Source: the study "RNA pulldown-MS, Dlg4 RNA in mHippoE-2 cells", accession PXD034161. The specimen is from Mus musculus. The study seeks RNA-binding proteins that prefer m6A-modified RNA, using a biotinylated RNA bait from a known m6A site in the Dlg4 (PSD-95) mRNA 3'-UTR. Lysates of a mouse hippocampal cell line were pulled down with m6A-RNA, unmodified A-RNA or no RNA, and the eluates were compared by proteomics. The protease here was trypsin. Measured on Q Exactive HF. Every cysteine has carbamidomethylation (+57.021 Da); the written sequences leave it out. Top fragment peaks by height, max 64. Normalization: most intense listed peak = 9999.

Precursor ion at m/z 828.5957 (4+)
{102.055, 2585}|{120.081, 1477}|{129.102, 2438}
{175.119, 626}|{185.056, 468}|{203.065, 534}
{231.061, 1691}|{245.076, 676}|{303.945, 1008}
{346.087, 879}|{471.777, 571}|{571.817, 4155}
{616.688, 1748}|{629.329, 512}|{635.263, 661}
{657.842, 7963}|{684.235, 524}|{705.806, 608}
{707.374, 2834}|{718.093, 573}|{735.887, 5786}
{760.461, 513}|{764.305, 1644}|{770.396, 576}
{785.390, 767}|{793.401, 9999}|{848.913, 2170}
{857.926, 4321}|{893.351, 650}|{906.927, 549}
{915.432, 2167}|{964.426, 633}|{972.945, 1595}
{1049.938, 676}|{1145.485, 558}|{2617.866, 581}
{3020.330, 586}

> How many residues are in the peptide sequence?
Residue count: 28.

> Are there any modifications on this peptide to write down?
Yes. Present: deamidation on N15.

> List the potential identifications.
FKDDEEEEDDDDDEN(deam)GVGDAELQEQLRR [high]

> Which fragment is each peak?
[(175.12, "y1"), (471.78, "y7²⁺"), (571.82, "y9²⁺"), (629.33, "y10²⁺"), (657.84, "y11²⁺"), (707.37, "y12²⁺"), (735.89, "y13²⁺"), (793.40, "y14²⁺"), (857.93, "y15²⁺"), (915.43, "y16²⁺"), (972.95, "y17²⁺"), (1145.49, "y20²⁺"), (635.26, "b5"), (764.31, "b6"), (893.35, "b7"), (684.24, "b11²⁺"), (848.91, "y15-H2O²⁺"), (906.93, "y16-NH3²⁺"), (964.43, "y17-NH3²⁺"), (203.07, "internal DD-CO"), (231.06, "internal DD"), (245.08, "internal DE"), (346.09, "internal DDD"), (102.06, "imm. E"), (120.08, "imm. F")]

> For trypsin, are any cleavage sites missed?
2, after K2 and R27.